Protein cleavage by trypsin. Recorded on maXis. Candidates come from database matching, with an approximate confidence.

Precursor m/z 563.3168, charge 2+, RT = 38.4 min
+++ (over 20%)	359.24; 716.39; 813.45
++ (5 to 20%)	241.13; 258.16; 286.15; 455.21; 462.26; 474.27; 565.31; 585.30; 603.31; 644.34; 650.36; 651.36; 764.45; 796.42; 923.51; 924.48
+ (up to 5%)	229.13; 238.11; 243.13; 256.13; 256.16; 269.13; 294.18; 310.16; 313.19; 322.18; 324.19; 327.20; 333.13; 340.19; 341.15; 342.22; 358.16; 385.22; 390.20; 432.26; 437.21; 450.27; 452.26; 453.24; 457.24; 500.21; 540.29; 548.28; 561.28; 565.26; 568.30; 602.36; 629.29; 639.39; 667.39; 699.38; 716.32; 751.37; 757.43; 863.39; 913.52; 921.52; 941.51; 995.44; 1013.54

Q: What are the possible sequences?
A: LAQPLEDIAR
Probability: 99%

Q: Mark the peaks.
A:
229.13,y2-NH3+
243.13,int(LE)
313.19,b3+
340.19,int(PLE)
342.22,y3-NH3+
358.16,int(LED)
359.24,y3+
455.21,int(PLED)
457.24,y4-NH3+
474.27,y4+
568.30,int(PLEDI)
585.30,y5-H2O+
603.31,y5+
716.39,y6+
796.42,y7-NH3+
813.45,y7+
924.48,y8-NH3+
941.51,y8+

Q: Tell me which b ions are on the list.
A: b3.